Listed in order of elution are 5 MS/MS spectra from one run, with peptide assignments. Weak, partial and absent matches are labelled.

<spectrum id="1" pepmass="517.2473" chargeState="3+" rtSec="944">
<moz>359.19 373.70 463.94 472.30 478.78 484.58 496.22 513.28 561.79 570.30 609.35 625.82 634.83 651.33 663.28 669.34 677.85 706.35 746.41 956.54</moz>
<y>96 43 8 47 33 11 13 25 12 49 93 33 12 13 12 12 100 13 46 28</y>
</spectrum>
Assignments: y4 (472.30), y5 +H (609.35), y6 +H (746.41), y6(2+) (373.70), y8 +PI (956.54), y8(2+) (478.78), y9-98(2+) (513.28), y10-98(2+) (570.30), y12-98(2+) (677.85), b5-98 (496.22), b7-98 (706.35), precursor-98(3+) (484.58)
Candidate: PSQNS(ph)PIHHIPSR - 95%
Bond coverage: 4 of 12
From protein: Bcl-2-associated transcription factor 1 (BCLAF1, Q9NYF8)
Protein's organism: Homo sapiens
Stretches of unproven order: P1-S5, P6-I7, I10-R13

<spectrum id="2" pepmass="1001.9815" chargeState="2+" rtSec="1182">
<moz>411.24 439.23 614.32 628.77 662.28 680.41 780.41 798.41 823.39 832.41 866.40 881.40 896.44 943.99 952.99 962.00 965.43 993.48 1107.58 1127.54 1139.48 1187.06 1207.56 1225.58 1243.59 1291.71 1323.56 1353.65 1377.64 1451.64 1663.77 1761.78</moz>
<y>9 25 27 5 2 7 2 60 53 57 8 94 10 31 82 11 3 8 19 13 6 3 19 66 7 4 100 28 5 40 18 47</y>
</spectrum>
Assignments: y6 (614.32), y8 +PS (798.41), y9 +S(ph) (965.43), y11 +SS (1139.48), y13 +PS (1323.56), y13(2+) (662.28), y15 +GA (1451.64), y19 (1761.78), y19(2+) (881.40), b8 (680.41), y8-18 (780.41), y13-98 (1225.58), y15-98 (1353.65), y19-98(2+) (832.41), y20-98(2+) (896.44), b13-98 (1107.58), precursor-98(2+) (952.99), precursor-17(2+) (993.48), int(PGGVGA) (439.23)
Candidate: LKPGGVGAPSSSS(ph)PSPSPSAR - 75%; alternatively LKPGGVGAPSSS(ph)SPSPSPSAR - 5%
From protein: Symplekin (SYMPK, Q92797)
Protein's organism: Homo sapiens

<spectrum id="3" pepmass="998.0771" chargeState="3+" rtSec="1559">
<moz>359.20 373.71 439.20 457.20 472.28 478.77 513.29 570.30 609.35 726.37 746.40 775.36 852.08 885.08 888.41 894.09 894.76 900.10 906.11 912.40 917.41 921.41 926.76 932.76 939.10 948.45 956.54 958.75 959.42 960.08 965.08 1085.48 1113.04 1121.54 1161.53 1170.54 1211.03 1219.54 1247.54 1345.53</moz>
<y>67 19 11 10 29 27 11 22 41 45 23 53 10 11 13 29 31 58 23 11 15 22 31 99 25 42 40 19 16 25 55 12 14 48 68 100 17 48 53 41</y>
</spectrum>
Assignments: y3 +PSR (359.20), y4 +I (472.28), y5 +H (609.35), y6 +H (746.40), y6(2+) (373.71), y8 +PI (956.54), y8(2+) (478.77), y13(2+) (775.36), y21(2+) (1219.54), y9-98(2+) (513.29), y10-98(2+) (570.30), y13-98(2+) (726.37), y21-98(2+) (1170.54), y21-17(2+) (1211.03), b6-98 (457.20), b14-98 (1345.53)
Candidate: SGS(ph)GSVGNGSSRYS(ph)PSQNS(ph)PIHHIPSR - 25%; alternatively S(ph)GSGSVGNGSSRYS(ph)PSQNS(ph)PIHHIPSR - 25%; alternatively SGSGS(ph)VGNGSSRYS(ph)PSQNS(ph)PIHHIPSR - 10%

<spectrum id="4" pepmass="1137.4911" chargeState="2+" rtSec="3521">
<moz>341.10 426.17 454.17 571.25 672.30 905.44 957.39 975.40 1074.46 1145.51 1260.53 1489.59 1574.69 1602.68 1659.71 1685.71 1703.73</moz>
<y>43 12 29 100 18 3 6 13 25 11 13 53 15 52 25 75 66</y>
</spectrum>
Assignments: y4 (571.25), y5 +T (672.30), b9 (975.40), b10 +V (1074.46), b11 +A (1145.51), b12 +D (1260.53), b14 +ND (1489.59), b15 +I (1602.68), b16 +T (1703.73), b9-18 (957.39), b16-18 (1685.71), a15 (1574.69)
Candidate: LC(cam)DFGSASHVADNDITPY(ph)LV - 90%
Bond coverage: 7 of 19
From protein: Serine/threonine-protein kinase PRP4 homolog (PRP4K, Q13523)
Protein's organism: Homo sapiens
Stretches of unproven order: L1-H9, N13-D14, P17-V20

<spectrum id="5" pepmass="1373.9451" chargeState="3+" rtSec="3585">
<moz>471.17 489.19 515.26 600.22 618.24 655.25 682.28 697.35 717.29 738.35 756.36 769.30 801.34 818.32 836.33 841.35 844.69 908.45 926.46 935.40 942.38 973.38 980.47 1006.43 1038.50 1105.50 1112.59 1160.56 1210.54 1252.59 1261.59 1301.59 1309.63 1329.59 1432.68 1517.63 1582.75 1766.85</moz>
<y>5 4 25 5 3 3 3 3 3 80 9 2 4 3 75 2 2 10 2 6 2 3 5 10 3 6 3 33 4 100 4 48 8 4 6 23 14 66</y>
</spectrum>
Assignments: y4 (515.26), y7 +PGS(ph) (836.33), y8 +V (935.40), y9 +A (1006.43), y10 +V (1105.50), y12 +SH (1329.59), y24(2+) (1301.59), b5 (489.19), b6 +E (618.24), b15 (1517.63), y7-98 (738.35), y7-18 (818.32), y9-98 (908.45), y14-18(2+) (756.36), y22-98(2+) (1160.56), y24-98(2+) (1252.59), b6-18 (600.22), b10-17 (973.38), int(PEED) (471.17)
Candidate: DASQSEVSGENEGNLPSPEEDGFTISLSHVAVPGS(ph)PDQR via the M+1 peak - 90%
Bond coverage: 9 of 38
From protein: Kinesin-like protein KIF24 (KIF24, Q5T7B8)
Protein's organism: Homo sapiens
Stretches of unproven order: D1-S5, V7-L15, P16-L27, S28-H29, P33-S35, P36-R39

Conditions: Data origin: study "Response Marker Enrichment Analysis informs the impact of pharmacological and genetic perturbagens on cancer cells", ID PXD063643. The biological source of the sample is Homo sapiens. Conditions of this sample: strain: P31/FUJ; material: acute myeloid leukaemia cell line cells; health: acute myeloid leukaemia; treatment: cytarabine; dose: 2 µM; time: 24 h; extract: phosphopeptide enrichment (TiO2). The digest was prepared with trypsin. Analysis was carried out on Q Exactive.